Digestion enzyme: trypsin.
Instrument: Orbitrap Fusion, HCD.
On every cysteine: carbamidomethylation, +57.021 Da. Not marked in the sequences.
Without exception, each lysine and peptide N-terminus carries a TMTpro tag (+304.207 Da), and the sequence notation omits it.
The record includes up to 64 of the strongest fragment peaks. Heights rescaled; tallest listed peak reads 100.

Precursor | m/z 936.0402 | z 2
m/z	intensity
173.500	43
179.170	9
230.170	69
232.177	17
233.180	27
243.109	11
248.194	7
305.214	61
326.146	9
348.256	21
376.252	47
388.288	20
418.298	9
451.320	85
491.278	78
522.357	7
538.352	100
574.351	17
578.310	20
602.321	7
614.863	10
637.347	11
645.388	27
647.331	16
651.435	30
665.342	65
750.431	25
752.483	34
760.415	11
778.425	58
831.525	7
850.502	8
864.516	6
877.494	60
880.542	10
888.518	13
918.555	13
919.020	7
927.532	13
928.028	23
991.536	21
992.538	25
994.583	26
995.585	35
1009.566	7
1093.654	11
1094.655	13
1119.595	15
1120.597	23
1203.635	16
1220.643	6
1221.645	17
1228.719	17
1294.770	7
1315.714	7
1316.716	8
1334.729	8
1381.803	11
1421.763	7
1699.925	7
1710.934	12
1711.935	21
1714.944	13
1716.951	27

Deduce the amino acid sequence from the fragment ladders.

Neutral mass 1870.066 Da (precursor m/z 936.0402, 2+).

y fragments, read from the C-terminus, starting with one water and one proton (19.018):
y1 451.320: +432.302 = K(+304.21)
y2 538.352: +87.032 = S
y3 651.435: +113.083 = L/I
y4 752.483: +101.048 = T
y5 880.542: +128.059 = Q
y6 994.583: +114.041 = N
y7 1093.654: +99.071 = V
From: last y ion; to: whole peptide (MH+); difference: 777.42 = an open gap

In the b series, reading runs from the N-terminus and begins at a proton (1.007):
b1 376.252: +375.245 = A with the terminal +304.21
b2 491.278: +115.026 = D
b3 578.310: +87.032 = S
b4 665.342: +87.032 = S
b5 778.425: +113.083 = L/I
b6 877.494: +99.069 = V
b7 991.536: +114.042 = N
b8 1119.595: +128.059 = Q
b9 1220.643: +101.048 = T
Difference between MH+ less water and the last b ion: 632.42 = an open gap

Assigned peptide ADSSLVNQTISK, theoretical mass 1870.066 Da. The masses do not tell L from I, so that choice is not read from the ladders.

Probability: 99%
Marked peaks: 538.352: y2, 451.320: y1, 491.278: b2, 665.342: b4, 305.214: intact tag, 877.494: b6, 778.425: b5, 376.252: b1, 752.483: y4, 651.435: y3, 994.583: y6, 992.538: b7 13C, 750.431: a5, 928.028: p-NH3²⁺ 13C, 348.256: a1, 991.536: b7, 578.310: b3, 647.331: b4-H2O, 1119.595: b8, 927.532: p-NH3²⁺, 1094.655: y7 13C, 243.109: int(NQ), 637.347: a4, 760.415: b5-H2O, 1093.654: y7, 880.542: y5, 1316.716: b10-H2O 13C, 1315.714: b10-H2O, 1220.643: b9